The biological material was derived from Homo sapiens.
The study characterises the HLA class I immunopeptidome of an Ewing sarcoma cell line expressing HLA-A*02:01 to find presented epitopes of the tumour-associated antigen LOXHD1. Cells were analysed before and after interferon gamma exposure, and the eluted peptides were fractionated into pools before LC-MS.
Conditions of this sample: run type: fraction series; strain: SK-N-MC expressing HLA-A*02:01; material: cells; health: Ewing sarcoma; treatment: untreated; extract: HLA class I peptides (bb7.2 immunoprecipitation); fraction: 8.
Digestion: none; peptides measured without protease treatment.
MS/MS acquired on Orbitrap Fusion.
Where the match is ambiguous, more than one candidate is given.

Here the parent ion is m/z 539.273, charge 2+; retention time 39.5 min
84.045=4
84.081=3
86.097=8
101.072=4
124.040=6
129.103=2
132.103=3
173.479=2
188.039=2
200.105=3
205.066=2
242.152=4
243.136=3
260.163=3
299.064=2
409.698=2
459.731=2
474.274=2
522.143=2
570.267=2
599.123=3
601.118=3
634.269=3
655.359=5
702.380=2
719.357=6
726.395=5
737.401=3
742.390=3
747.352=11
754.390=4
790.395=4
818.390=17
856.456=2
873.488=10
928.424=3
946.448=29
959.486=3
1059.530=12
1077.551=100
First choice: GM(ox)SGREIAQL
Confidence: 0.99
Modifications: oxidation on M2
Molecular formula: C43H76N14O16S
Monoisotopic mass: 1076.5284 Da
Intensity explained: 77%
Bonds covered: 5 of 9
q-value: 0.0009
Observed mass: 1076.531 Da
What each peak is: y1 132.103; y2 260.163; y8 873.488; b2 205.066; b6 634.269; b7 747.352; b8 818.390; b8++ 409.698; b9 946.448; y2-H2O 242.152; y2-NH3 243.136; y8-NH3 856.456; b6-CH4SO 570.267; b8-CH4SO 754.390; a7 719.357; a8 790.395; precursor 1077.551; imm. E-H2O 84.045; imm. L/I 86.097; imm. Q 101.072